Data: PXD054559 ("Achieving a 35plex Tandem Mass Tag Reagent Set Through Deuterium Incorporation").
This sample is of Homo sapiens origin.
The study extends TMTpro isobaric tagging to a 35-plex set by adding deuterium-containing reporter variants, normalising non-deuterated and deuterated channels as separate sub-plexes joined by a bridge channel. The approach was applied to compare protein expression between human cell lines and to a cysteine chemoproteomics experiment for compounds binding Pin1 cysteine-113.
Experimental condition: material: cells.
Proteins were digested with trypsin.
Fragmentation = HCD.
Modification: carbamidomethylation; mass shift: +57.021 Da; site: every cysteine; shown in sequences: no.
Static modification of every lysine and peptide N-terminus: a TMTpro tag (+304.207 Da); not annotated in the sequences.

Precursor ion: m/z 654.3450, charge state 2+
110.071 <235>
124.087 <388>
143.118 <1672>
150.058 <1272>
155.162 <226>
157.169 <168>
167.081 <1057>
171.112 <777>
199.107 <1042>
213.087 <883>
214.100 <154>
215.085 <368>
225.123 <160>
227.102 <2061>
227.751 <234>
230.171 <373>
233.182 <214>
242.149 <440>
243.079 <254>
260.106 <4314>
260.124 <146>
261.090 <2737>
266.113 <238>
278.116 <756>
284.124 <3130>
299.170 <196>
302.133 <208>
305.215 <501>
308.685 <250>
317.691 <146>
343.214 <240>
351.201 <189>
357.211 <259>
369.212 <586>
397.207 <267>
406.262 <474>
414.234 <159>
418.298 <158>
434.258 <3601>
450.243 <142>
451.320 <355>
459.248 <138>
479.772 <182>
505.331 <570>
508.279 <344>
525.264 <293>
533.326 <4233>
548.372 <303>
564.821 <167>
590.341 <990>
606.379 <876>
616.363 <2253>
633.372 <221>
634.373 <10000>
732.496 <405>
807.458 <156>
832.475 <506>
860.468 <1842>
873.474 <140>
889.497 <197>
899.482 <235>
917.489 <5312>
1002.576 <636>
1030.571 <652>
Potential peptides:
  EVTPEGLQM (99%)
Theoretical neutral mass: 1306.6763 Da
Matched intensity: 83%
Bond coverage: 7 of 8
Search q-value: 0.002
Organism: Homo sapiens
Observed mass: 1306.675 Da
Order not shown by the fragments: P4-E5
Fragment assignments:
GL-CO internal	143.12
y1	150.06
GL internal	171.11
TP internal	199.11
PE internal	227.10
LQ internal	242.15
y2-H2O	260.11
y2-NH3	261.09
PEG-H2O internal	266.11
y2	278.12
PEG internal	284.12
GLQ internal	299.17
whole tag	305.22
PEGL internal	397.21
a1	406.26
b1	434.26
a2	505.33
PEGLQ internal	525.26
b2	533.33
a3	606.38
b3-H2O	616.36
b3	634.37
a5	832.48
b5	860.47
a6	889.50
b6-H2O	899.48
b6	917.49
a7	1002.58
b7	1030.57